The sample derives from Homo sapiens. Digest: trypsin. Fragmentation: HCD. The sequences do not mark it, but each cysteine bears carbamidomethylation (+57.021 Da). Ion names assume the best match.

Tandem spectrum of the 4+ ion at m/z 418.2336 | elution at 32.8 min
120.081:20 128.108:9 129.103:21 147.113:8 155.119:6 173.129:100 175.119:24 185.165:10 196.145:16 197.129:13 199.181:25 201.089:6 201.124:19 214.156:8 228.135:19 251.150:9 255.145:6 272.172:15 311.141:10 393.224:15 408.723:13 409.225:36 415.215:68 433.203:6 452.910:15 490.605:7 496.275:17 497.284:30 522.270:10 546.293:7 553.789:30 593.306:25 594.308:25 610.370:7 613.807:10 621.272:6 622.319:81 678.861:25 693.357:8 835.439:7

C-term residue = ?
The residue is arginine (R).

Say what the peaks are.
175.119 y1 +R, 272.172 y2 +P, 835.439 y7, 496.275 y8²⁺ +R, 553.789 y9²⁺ +D, 622.319 y10²⁺ +H, 415.215 y10³⁺, 678.861 y11²⁺ +I, 452.910 y11³⁺, 490.605 y12³⁺ +I, 201.124 b2 +TV, 255.145 y2-NH3, 613.807 y10-NH3²⁺, 173.129 a2, 251.150 internal-IH

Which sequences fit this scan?
TVIIHDRPDITHPR
Conf.: confident, 99%

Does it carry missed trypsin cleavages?
Missed sites: 0.

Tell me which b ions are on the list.
b2.

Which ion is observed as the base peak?
Peak m/z 173.129 -> a2: the first 2 residues (TV), charge 1+, minus CO.